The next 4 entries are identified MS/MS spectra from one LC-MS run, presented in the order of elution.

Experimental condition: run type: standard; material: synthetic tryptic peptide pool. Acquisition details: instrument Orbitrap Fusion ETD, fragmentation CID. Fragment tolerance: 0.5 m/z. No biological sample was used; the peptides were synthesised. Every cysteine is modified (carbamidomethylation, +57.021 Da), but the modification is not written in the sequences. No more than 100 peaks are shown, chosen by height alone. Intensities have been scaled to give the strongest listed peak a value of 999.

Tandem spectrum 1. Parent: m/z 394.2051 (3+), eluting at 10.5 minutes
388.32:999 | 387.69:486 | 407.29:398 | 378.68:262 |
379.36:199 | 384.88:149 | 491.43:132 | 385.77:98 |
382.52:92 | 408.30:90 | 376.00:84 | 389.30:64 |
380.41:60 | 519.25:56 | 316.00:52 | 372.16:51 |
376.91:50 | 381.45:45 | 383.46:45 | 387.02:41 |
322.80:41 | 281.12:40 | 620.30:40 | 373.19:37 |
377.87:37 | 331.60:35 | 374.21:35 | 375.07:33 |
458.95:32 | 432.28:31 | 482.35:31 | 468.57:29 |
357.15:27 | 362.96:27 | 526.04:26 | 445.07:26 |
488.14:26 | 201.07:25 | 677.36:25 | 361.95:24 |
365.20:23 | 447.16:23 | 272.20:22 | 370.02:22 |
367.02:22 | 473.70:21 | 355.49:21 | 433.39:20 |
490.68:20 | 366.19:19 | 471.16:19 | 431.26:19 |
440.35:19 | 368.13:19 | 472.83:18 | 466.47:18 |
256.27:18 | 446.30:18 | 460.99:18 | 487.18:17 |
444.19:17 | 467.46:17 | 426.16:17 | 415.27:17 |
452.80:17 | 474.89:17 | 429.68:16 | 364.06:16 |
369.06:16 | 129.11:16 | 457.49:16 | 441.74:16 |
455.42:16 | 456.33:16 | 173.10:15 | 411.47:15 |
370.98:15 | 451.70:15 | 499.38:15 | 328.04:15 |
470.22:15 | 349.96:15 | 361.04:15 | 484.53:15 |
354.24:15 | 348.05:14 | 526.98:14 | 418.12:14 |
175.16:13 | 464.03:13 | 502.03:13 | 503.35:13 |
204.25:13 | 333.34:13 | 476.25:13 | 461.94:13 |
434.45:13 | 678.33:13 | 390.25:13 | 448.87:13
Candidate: RLHPGTSCPR
Probability: 0.99
Backbone bonds with an ion: 6 of 9
What each peak is: 387.69: y_7^2+; 407.29: b_3; 378.68: y_7-H2O^2+; 379.36: a_3 or y_7-NH3^2+; 408.30: b_3 13C; 519.25: y_4; 620.30: y_5; 432.28: y_3; 677.36: y_6; 272.20: y_2; 678.33: y_6 13C

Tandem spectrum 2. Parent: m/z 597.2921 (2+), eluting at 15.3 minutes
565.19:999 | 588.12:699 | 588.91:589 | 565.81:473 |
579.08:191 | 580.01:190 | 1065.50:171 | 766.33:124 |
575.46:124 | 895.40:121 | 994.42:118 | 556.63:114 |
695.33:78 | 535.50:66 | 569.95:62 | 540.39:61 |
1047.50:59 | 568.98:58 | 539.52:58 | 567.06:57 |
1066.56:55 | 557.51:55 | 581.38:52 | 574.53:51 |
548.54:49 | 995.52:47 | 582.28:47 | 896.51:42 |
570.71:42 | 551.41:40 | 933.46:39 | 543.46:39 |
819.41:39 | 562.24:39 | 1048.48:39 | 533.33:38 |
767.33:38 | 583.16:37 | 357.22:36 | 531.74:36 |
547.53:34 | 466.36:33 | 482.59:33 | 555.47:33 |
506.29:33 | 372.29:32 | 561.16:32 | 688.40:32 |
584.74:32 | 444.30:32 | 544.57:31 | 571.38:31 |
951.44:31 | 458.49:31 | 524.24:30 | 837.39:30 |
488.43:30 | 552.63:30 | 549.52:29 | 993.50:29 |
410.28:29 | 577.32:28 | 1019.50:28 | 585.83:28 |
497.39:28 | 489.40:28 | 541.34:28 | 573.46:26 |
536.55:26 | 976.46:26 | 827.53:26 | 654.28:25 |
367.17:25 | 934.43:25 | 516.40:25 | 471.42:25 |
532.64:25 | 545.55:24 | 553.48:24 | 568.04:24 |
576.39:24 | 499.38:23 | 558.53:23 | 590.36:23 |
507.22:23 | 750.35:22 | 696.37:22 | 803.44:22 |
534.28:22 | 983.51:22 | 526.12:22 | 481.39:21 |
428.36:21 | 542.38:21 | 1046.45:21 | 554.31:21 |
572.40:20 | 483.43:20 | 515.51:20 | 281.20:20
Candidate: SLRSPM(ox)MNNK
Probability: 0.95
Backbone bonds with an ion: 6 of 9
What each peak is: 588.12: precursor-H2O^2+; 1047.50: b_9; 933.46: b_8; 1048.48: b_9 13C; 506.29: y_4; 688.40: b_6; 444.30: b_4; 837.39: y_7; 993.50: y_8; 934.43: b_8 13C; 750.35: y_6

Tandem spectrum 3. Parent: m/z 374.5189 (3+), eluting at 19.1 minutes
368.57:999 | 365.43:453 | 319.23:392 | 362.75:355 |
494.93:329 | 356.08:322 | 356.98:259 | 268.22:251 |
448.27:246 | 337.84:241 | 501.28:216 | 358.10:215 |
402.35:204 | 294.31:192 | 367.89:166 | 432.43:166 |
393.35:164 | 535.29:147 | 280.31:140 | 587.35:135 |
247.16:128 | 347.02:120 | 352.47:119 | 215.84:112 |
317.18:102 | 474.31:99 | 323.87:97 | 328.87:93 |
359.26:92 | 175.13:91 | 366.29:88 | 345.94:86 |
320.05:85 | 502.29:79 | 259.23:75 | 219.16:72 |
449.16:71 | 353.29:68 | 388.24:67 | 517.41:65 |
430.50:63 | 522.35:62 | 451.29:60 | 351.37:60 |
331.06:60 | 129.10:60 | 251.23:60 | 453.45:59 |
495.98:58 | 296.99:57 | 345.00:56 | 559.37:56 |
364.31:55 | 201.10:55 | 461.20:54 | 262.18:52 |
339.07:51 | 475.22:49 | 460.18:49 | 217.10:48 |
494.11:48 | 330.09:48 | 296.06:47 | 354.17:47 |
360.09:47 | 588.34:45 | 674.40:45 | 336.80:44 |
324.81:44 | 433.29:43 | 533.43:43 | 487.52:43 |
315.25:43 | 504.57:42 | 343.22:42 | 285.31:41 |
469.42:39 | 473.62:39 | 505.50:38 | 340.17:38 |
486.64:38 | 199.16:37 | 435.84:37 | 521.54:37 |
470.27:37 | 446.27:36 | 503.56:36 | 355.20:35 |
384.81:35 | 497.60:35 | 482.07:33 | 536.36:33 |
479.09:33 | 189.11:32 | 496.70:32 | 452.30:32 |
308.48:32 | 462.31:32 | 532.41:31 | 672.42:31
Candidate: SKEELSEGSR
Probability: 0.99
Backbone bonds with an ion: 5 of 9
What each peak is: 368.57: precursor-H2O^3+; 319.23: y_3; 268.22: y_5^2+; 448.27: y_4; 337.84: b_6^2+; 402.35: b_7^2+; 294.31: b_5^2+; 393.35: b_7-H2O^2+; 535.29: y_5; 587.35: b_5; 317.18: a_3; 474.31: b_4 or b_9^2+; 328.87: b_6-H2O^2+; 175.13: y_1; 449.16: y_4 13C; 262.18: y_2; 588.34: b_5 13C; 674.40: b_6; 536.36: y_5 13C

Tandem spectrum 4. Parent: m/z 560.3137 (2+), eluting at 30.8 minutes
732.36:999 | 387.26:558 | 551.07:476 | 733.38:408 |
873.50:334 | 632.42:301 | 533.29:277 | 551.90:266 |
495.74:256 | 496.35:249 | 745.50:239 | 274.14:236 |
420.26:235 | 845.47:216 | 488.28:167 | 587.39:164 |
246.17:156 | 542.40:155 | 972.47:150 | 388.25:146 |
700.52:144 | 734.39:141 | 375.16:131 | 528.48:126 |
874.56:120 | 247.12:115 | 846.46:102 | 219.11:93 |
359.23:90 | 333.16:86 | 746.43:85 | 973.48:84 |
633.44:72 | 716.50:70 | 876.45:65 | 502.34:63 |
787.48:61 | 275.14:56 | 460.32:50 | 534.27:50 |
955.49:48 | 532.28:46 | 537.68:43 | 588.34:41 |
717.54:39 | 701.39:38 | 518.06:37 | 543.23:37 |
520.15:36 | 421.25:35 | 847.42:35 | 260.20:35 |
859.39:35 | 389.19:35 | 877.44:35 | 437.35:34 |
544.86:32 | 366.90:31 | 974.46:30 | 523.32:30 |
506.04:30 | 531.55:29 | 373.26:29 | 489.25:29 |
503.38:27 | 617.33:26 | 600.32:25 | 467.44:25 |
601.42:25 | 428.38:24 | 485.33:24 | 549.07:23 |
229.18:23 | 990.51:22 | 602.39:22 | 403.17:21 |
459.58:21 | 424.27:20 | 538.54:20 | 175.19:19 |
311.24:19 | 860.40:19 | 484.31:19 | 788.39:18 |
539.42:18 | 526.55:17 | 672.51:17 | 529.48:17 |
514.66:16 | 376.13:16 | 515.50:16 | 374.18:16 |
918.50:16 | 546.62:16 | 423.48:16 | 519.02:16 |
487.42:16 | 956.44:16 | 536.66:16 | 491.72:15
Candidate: M(ox)VQIVISSAR
Probability: 0.99
Backbone bonds with an ion: 9 of 9
What each peak is: 551.07: precursor-H2O^2+; 873.50: y_8; 632.42: y_6; 533.29: y_5; 745.50: y_7; 420.26: y_4; 488.28: b_4; 587.39: b_5; 246.17: y_2; 972.47: y_9; 700.52: b_6; 375.16: b_3; 247.12: b_2; 219.11: a_2; 333.16: y_3; 746.43: y_7 13C; 973.48: y_9 13C; 633.44: y_6 13C; 787.48: b_7; 460.32: a_4; 534.27: y_5 13C; 588.34: b_5 13C; 701.39: b_6 13C; 421.25: y_4 13C; 373.26: y_7^2+; 489.25: b_4 13C; 175.19: y_1; 788.39: b_7 13C; 376.13: b_3 13C